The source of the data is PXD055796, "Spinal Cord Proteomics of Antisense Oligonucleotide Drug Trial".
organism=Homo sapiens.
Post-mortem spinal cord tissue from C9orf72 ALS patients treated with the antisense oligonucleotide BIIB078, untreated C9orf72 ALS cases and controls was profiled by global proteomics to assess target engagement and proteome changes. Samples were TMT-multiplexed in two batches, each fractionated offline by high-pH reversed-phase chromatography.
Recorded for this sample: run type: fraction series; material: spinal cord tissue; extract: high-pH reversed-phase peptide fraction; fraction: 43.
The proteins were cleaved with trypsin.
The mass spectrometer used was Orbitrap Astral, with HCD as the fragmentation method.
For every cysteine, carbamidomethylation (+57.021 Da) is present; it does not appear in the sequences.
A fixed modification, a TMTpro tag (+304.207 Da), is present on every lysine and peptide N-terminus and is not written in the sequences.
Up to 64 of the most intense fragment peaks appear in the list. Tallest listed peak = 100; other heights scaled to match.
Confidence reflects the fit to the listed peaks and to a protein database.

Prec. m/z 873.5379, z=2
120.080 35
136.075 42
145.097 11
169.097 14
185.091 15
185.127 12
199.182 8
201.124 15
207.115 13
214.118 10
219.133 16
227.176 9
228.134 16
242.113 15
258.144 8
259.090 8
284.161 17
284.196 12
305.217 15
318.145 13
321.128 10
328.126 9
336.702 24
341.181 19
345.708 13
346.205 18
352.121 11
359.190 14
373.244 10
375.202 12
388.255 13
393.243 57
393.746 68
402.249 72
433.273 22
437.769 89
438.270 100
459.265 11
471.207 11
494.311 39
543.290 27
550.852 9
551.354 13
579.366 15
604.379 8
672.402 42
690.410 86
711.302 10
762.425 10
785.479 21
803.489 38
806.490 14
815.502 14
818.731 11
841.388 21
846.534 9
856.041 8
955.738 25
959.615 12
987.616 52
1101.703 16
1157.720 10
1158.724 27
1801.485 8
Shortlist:
1. GALGSIALLGLVGTTV | 0.90
Modified residues: only the fixed ones; Elemental formula: C73[13C]7H141N17[15N]2O23; Calculated monoisotopic mass: 1745.0623 Da; Error: -0.6 ppm; Explained intensity: 25%; Bond coverage: 6 of 15; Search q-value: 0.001; Source protein: Glutathione S-transferase 3, mitochondrial (MGST3, O14880); Organism: Homo sapiens; Order not shown by the fragments: G1-A2, L3-S5, A7-L8, L9-G10, L11-T14, T15-V16
What each peak is: 201.124 y2-H2O; 219.133 y2; 258.144 int LGS; 284.196 int LLG; 305.217 whole tag; 359.190 y4-H2O; 433.273 b2; 672.402 b5-H2O; 690.410 b5; 785.479 b6-H2O; 803.489 b6; 959.615 a8; 987.616 b8; 1157.720 b10